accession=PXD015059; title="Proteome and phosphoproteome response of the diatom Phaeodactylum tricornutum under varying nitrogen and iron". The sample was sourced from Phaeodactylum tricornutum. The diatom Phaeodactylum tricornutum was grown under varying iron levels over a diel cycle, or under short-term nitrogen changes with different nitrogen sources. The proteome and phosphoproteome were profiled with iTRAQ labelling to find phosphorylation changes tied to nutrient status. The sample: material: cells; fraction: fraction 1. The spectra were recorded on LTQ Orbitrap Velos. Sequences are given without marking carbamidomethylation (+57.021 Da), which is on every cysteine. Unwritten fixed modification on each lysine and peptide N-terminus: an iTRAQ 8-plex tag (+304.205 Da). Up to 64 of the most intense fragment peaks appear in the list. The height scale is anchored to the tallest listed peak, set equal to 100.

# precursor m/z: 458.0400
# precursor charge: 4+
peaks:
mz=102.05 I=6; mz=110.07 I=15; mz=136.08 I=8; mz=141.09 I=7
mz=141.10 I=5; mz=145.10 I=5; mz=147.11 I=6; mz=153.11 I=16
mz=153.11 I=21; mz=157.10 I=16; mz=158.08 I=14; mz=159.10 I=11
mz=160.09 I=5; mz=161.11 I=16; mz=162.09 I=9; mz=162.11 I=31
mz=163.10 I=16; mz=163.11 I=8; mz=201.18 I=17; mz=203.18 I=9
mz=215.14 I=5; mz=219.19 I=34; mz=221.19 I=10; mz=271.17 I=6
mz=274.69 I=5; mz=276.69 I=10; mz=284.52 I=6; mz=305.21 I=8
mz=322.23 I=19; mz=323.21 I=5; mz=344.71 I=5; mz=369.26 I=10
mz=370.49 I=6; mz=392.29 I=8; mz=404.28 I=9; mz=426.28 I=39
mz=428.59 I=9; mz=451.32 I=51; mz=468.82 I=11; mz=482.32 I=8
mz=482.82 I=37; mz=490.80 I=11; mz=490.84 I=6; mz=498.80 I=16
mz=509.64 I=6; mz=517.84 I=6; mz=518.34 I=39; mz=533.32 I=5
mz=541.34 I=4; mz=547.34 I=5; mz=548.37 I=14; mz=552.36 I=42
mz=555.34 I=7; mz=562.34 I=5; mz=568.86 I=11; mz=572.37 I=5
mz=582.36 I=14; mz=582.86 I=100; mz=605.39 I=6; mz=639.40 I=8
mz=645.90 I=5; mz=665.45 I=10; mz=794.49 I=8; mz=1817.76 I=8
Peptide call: KNLAEITK
Conf.: firm, 99%
Other contenders: none
Mods: only the fixed ones
Theoretical neutral mass: 1828.1550 Da
Explained intensity: 42%
Observed mass: 1828.131 Da
Order not shown by the fragments: none
Explained peaks: 102.05 [imm. E]; 215.14 [int. IT]; 276.69 [y2(2+)]; 305.21 [intact tag]; 369.26 [b1(2+)]; 426.28 [b2(2+)]; 451.32 [y1]; 482.82 [b3(2+)]; 518.34 [b4(2+)]; 552.36 [y2]; 582.86 [b5(2+)]; 639.40 [b6(2+)]; 665.45 [y3]; 794.49 [y4]